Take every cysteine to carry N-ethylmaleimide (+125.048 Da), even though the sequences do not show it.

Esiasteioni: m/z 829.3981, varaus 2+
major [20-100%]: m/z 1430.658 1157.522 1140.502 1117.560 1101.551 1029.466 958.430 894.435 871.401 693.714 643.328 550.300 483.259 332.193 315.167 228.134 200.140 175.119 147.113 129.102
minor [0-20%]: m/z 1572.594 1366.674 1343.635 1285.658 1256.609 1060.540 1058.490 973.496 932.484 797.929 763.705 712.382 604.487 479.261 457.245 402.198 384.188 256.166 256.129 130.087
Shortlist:
#1 NISSVQASSSM[+15.9949]AFGQK, high
PTMs: oxidation on M11; Chemical formula: C68H112N20O26S; Calculated mass: 1656.7777 Da; Error: +2.4 ppm; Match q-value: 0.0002; Source protein: Host cell factor (Hcf, Q9V4C8); Residues the ladder does not order: N1-I2, S9-M11, G14-Q15
Fragment annotation: a2 200.140 | b2 228.134 | y9 958.430 | y11 1157.522 | y10 1029.466 | y14 1430.658 | y1 147.113 | y9-CH4SO 894.435 | y8 871.401 | y1-H2O 129.102 | b3 315.167 | y5 550.300 | b5-H2O 483.259 | y11-NH3 1140.502 | y3 332.193 | b4-H2O 384.188 | y13 1343.635 | b4 402.198 | y4 479.261 | y1-NH3 130.087

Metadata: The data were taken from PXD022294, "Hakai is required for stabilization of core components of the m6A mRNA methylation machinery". Sample from Drosophila melanogaster. Experimental condition: strain: S2R+; material: cells; genotype: control knockdown (lacZ dsRNA). The proteins had been digested by trypsin. Which instrument and fragmentation? Q Exactive Plus and HCD.